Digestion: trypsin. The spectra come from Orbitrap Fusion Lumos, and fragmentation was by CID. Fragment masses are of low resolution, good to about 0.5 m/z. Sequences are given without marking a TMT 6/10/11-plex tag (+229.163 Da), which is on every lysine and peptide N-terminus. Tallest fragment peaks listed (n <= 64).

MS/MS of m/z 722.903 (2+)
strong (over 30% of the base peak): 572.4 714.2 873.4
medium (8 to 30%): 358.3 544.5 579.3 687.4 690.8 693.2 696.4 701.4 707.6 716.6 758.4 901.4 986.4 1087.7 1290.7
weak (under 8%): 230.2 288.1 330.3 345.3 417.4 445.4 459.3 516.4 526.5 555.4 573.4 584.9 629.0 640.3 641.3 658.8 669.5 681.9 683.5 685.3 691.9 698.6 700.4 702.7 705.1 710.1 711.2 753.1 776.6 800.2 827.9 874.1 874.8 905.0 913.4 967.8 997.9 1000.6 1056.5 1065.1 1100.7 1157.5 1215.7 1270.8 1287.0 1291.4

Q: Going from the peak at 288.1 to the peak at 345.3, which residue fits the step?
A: The distance between the peaks is 57.2, which fits the residue mass of glycine (G), 57.0.

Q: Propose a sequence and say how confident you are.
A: QTVEADINGLR, probability 99%

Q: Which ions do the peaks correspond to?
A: 288.1 y2, 345.3 y3, 572.4 y5, 1087.7 y10, 544.5 y10²⁺, 358.3 b1, 873.4 b6, 1100.7 b8, 1157.5 b9, 1270.8 b10, 555.4 y5-NH3, 330.3 a1, 687.4 y6 or b4, 758.4 y7 or b5, 986.4 y9 or b7, 714.2 precursor-H2O²⁺, 573.4 y5+i

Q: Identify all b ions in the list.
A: b1, b6, b8, b9 and b10.

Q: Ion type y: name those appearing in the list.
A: y2, y3, y5 and y10.

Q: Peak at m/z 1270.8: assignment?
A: m/z 1270.8 is b10: the first 10 residues (QTVEADINGL), charge 1+.